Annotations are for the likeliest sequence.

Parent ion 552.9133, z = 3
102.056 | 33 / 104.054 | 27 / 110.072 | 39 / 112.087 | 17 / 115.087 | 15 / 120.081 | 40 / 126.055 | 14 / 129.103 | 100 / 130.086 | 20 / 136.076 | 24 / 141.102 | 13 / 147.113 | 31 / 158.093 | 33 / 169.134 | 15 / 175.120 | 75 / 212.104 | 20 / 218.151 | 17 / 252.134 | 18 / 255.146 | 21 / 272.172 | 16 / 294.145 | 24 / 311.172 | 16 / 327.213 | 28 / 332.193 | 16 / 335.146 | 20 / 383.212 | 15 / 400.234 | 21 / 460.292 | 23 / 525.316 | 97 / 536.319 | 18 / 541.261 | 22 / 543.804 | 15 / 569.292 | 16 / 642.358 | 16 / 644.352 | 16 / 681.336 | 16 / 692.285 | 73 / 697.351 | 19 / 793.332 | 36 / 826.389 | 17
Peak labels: 175.120 y1 +R | 383.212 y3 +HA | 569.292 y4 +W | 697.351 y5 +Q | 826.389 y6 +E | 541.261 y9²⁺ +PGT | 158.093 y1-NH3 | 102.056 a1 | 110.072 H immonium | 112.087 R-NH3 immonium
Suggested sequence: ESEETPGTEQWHAR
Confidence: 90%
Other candidates: -
Mods: none
Elemental formula: C69H101N21O27
Calculated monoisotopic mass: 1655.7176 Da
Precursor error: +0.3 ppm
Cleavages seen: 6 of 13
From protein: P-type Na(+) transporter (ena-1, Q1K506)
Taxon: Neurospora crassa
Observed mass: 1655.718 Da
Order not shown by the fragments: E1-T5, P6-T8, H12-A13

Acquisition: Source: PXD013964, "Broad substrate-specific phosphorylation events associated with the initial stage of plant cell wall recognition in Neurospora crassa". The sample analysed here came from Neurospora crassa. Digestion was done with trypsin. MS used: Q Exactive.